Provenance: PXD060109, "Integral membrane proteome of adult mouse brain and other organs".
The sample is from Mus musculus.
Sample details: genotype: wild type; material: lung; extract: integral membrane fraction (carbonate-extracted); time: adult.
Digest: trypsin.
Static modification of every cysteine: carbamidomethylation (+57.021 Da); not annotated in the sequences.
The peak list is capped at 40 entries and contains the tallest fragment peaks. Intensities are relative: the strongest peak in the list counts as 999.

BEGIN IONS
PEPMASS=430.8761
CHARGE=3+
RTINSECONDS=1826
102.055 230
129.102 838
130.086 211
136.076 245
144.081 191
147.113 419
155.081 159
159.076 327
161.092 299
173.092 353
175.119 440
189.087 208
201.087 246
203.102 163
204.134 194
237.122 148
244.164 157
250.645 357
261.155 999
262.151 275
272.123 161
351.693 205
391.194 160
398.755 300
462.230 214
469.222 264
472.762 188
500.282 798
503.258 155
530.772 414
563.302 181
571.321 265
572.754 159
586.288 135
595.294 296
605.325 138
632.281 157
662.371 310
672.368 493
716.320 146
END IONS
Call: KEDKGTYYMR (strong)
Chemical formula: C56H87N15O18S; Monoisotopic mass: 1289.6074 Da; Matched intensity: 14%; Bond coverage: 3 of 9; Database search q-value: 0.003; Organism: Mus musculus; Measured neutral mass: 1289.606 Da; Residues whose order the peaks leave open: K1-T6, Y8-M9
Fragment annotation: y1+ = 175.119; y3+ = 469.222; Y immonium = 136.076; E immonium = 102.055; y9-H2O++ = 572.754; y4+ = 632.281; y5-NH3+ = 716.320